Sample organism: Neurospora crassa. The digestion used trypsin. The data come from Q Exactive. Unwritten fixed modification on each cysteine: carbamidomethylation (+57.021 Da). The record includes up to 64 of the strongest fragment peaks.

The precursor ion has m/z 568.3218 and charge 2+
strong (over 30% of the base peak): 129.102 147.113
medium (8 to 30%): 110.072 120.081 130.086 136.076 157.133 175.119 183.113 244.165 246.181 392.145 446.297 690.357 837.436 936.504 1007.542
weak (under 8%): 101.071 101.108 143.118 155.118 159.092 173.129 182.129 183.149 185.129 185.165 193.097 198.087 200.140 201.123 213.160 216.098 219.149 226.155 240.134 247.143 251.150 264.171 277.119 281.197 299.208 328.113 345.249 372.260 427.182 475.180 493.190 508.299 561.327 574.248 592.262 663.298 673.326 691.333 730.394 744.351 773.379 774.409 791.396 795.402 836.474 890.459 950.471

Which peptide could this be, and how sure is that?
* KAVFEDTVVK | 99%

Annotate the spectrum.
y1-H2O at 129.102, y1 at 147.113, y1-NH3 at 130.086, imm F at 120.081, y2 at 246.181, y7 at 837.436, y9 at 1007.542, y8 at 936.504, y4 at 446.297, b2-NH3 at 183.113, int(FED) at 392.145, b6-NH3 at 673.326, b8 at 890.459, b7 at 791.396, b2 at 200.140, b3-H2O at 281.197, b3 at 299.208, b2-H2O at 182.129, a1 at 101.108, int(FEDT) at 493.190, b7-H2O at 773.379, y5 at 561.327, y3 at 345.249

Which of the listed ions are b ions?
b2, b3, b7 and b8.

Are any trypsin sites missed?
The peptide has 1, after K1.